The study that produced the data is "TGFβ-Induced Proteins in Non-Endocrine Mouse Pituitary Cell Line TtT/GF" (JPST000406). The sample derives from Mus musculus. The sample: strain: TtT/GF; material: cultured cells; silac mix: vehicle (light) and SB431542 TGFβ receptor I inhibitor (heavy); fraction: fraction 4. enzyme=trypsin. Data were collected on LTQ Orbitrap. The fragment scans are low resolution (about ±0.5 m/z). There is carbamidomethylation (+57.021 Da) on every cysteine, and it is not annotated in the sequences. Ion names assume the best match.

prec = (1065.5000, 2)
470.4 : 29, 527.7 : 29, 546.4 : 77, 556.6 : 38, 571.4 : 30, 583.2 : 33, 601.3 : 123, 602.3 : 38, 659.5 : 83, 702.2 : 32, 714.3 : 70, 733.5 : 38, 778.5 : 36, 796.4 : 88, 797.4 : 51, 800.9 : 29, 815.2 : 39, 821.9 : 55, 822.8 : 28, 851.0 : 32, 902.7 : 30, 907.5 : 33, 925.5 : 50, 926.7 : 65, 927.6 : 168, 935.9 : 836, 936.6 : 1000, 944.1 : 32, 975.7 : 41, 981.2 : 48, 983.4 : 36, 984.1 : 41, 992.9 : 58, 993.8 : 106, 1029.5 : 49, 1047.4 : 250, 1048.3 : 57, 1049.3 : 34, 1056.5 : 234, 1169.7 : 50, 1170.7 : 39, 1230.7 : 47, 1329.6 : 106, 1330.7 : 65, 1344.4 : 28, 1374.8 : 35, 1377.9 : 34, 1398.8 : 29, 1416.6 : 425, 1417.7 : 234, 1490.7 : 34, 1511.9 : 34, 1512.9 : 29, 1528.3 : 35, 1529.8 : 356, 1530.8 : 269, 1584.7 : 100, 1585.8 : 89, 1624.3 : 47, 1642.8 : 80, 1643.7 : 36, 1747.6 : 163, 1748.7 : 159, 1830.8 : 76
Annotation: 546.4 y_4 | 659.5 y_5 | 796.4 y_6 | 925.5 y_7 | 1169.7 y_9 | 1329.6 y_10 | 1416.6 y_11 | 1529.8 y_12 | 1642.8 y_13 | 821.9 y_13²⁺ | 935.9 y_15²⁺ | 993.8 y_16²⁺ | 601.3 b_6 | 714.3 b_7 | 1584.7 b_14 | 1747.6 b_15 | 778.5 y_6-H2O | 907.5 y_7-H2O | 583.2 b_6-H2O | 1830.8 b_16-H2O | 602.3 b_6 iso1 | 797.4 y_6 iso1 | 1170.7 y_9 iso1 | 1330.7 y_10 iso1 | 1417.7 y_11 iso1 | 1530.8 y_12 iso1 | 1585.8 b_14 iso1 | 1643.7 y_13 iso1 | 1748.7 b_15 iso1
Proposed sequence: SGDPMILSCLMEHLYTEK[+6.0201] - 99%
Calculated monoisotopic mass: 2128.9939 Da; Explained intensity: 58%; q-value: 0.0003; From protein: Golgi apparatus protein 1 (Glg1, Q61543); Residues: 516-533; Species: Mus musculus; Stretches of unproven order: S1-G2, P4-M5, L10-M11, T16-K18